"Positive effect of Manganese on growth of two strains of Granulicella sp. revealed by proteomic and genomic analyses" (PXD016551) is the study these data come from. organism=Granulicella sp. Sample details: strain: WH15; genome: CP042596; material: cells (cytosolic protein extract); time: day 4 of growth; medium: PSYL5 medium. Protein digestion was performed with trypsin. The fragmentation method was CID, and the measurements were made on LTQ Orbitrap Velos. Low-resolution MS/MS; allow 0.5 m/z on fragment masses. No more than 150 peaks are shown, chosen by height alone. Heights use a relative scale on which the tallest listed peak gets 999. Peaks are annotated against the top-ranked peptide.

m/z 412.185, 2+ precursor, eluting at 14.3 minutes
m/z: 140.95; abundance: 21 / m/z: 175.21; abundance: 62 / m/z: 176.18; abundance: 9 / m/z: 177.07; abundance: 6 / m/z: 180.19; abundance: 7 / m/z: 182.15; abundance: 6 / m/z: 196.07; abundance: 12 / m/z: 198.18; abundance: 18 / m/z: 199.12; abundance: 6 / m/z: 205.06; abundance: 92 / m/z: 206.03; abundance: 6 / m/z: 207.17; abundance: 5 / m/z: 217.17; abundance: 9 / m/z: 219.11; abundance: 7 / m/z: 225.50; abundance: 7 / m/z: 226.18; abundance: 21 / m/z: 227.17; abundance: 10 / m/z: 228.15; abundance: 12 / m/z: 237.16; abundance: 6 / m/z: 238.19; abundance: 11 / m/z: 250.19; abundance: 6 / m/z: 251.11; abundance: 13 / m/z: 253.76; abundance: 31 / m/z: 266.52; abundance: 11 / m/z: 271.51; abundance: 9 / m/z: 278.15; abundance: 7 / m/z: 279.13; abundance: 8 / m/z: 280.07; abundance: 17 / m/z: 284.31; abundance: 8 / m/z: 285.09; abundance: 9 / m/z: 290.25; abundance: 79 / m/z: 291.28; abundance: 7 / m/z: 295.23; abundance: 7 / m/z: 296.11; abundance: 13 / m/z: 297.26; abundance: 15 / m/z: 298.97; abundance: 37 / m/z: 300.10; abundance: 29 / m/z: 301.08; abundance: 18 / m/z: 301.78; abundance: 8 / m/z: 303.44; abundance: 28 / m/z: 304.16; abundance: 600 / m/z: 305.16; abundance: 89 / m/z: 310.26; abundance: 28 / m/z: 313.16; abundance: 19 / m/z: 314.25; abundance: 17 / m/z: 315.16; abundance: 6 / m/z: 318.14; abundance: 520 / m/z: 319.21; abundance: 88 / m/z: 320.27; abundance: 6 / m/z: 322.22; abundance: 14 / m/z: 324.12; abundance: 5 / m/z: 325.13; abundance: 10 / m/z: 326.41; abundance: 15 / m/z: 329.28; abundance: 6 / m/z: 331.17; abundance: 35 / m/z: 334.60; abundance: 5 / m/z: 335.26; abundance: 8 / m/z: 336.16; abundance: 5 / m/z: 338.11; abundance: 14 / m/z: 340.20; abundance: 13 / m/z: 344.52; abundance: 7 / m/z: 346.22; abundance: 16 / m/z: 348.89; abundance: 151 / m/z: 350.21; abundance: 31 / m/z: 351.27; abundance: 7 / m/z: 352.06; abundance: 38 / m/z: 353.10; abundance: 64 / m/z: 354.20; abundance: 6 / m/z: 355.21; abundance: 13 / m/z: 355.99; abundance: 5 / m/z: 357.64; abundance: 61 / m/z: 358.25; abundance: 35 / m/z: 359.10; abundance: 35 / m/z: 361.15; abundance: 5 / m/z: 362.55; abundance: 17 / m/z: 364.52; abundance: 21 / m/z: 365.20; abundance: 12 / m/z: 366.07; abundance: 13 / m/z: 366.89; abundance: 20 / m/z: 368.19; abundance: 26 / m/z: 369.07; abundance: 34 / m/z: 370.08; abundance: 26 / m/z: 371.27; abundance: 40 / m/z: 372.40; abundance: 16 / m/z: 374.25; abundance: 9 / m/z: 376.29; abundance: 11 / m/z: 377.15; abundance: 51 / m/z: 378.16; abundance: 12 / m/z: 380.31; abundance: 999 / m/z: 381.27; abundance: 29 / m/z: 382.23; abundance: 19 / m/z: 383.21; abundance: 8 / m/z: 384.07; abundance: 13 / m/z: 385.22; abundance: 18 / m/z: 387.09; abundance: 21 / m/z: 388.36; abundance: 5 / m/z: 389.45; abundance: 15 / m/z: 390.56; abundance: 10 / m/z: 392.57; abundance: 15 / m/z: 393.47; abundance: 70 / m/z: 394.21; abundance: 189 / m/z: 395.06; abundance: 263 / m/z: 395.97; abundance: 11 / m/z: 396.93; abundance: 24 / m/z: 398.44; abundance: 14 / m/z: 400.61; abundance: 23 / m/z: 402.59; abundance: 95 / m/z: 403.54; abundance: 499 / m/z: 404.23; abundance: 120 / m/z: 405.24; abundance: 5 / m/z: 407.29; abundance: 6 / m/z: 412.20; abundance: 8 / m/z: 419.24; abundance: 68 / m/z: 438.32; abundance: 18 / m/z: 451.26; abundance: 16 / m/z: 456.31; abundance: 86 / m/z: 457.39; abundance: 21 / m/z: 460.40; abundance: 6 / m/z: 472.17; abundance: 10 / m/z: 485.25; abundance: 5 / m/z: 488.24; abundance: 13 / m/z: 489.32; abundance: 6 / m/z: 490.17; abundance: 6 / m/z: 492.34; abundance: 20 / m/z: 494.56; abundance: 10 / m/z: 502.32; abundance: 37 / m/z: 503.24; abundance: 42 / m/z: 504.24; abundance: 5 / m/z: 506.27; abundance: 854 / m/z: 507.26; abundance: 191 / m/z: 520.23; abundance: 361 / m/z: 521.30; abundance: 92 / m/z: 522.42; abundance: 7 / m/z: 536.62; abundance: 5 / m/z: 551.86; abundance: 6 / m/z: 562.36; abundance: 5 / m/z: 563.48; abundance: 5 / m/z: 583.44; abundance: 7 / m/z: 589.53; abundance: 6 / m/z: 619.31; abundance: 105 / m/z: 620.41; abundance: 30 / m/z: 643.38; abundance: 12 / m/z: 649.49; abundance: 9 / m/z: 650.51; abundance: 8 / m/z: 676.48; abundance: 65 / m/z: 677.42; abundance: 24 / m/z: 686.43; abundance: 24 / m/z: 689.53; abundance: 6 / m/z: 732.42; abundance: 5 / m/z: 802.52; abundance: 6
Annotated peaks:
175.21,y1+
205.06,b2+
290.25,a3+
304.16,y2+
318.14,b3+
387.09,b4-H2O+
403.54,parent-H2O++
419.24,y3+
506.27,y4+
507.26,y4+ M+1
520.23,b5+
521.30,b5+ M+1
619.31,y5+
620.41,y5+ M+1
676.48,y6+
677.42,y6+ M+1
Matches:
1. M(ox)GISDER 99%
Theoretical neutral mass: 822.3542 Da; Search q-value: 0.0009; Measured neutral mass: 822.355 Da